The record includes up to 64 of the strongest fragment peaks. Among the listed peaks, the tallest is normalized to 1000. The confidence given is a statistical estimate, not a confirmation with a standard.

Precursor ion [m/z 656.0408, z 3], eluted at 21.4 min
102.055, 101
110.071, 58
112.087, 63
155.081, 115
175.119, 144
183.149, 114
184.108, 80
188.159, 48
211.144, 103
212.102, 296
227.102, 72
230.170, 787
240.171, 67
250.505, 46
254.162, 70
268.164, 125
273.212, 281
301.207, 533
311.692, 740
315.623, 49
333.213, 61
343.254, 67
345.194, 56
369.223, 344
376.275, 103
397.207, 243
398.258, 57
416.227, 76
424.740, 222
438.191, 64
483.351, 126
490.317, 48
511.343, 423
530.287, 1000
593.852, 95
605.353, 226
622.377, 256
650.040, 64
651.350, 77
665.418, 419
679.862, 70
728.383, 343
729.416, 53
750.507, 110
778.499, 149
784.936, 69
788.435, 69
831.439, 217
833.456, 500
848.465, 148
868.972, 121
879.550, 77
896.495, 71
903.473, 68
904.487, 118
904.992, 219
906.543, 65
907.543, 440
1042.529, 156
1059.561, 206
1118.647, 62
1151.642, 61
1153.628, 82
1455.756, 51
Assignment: (tmt)-APLPGLEPNPEPRPPR
Posterior probability: 99%
Molecular formula: C86[13C]4H145N24[15N]O24 | Error: +0.3 ppm | Explained intensity: 86% | Bond coverage: 11 of 15 | Observed mass: 1965.101 Da | Order not shown by the fragments: P8-N9, P10-E11, P12-R13
Fragment ions: 175.119 y1+; 369.223 y3+; 622.377 y5+; 311.692 y5++; 848.465 y7+; 424.740 y7++; 1059.561 y9+; 530.287 y9++; 651.350 y11++; 679.862 y12++; 1455.756 y13+; 728.383 y13++; 784.936 y14++; 833.456 y15++; 301.207 b1+; 398.258 b2+; 511.343 b3+; 665.418 b5+; 778.499 b6+; 907.543 b7+; 1118.647 b9+; 896.495 b15++; 254.162 y2-H2O+; 605.353 y5-NH3+; 831.439 y7-NH3+; 416.227 y7-NH3++; 1042.529 y9-NH3+; 273.212 a1+; 483.351 a3+; 750.507 a6+; 879.550 a7+; 650.040 prec-H2O+++; 155.081 int. PG; 183.149 int. PL-CO; 184.108 int. PN-CO; 211.144 int. PL; 212.102 int. PN; 227.102 int. EP; 268.164 int. LPG; 397.207 int. PGLE; 102.055 imm E; 112.087 imm R-NH3; 230.170 tag ion

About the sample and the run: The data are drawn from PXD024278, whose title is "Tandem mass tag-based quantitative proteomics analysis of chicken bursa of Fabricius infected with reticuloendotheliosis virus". Species: Gallus gallus. Proteins were digested with trypsin. The instrument in this experiment was Q Exactive Plus; ions were fragmented by HCD.